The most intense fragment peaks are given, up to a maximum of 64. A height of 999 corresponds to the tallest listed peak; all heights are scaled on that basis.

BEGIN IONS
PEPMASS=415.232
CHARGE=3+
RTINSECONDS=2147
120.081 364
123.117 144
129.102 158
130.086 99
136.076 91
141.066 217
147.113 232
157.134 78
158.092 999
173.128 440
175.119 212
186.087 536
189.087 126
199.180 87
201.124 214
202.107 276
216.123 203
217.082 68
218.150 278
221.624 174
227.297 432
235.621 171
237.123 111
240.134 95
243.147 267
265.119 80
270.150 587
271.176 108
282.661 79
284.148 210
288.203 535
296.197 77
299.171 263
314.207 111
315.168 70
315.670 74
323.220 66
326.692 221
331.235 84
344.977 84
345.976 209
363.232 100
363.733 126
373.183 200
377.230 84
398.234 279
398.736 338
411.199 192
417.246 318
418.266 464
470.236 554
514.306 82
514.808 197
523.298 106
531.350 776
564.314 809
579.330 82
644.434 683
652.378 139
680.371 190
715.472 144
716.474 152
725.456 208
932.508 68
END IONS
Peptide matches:
- SERPPIFEIR | 0.99
Chemical formula: C56H90N16O16
Calculated mass: 1242.6721 Da
Intensity explained: 34%
Bond coverage: 8 of 9
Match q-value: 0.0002
Source protein: Prolow-density lipoprotein receptor-related protein 1 (LRP1, Q07954)
Residues: 784-793
Species: Homo sapiens
Residues whose order the peaks leave open: S1-E2
Fragment matches: imm. F 120.08; y1-NH3 158.09; y1 175.12; a2 189.09; b2 217.08; b4^2+ 235.62; y2-NH3 271.18; y4^2+ 282.66; b5^2+ 284.15; y2 288.20; b3 373.18; y3 417.25; b4 470.24; y8^2+ 514.31; y4 564.31; a6 652.38; b6 680.37
Another precursor seems to contribute: NALLSLAK (2+), giving y1 147.11; b2 186.09; y2 218.15; b3 299.17; y3 331.24; y4 418.27; y5 531.35; y6 644.43; y7 715.47

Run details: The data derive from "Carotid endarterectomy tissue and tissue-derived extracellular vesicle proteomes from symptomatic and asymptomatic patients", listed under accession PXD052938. Sample origin: Homo sapiens. Digestion was done with trypsin. Run on Orbitrap Exploris 480, fragmented with HCD.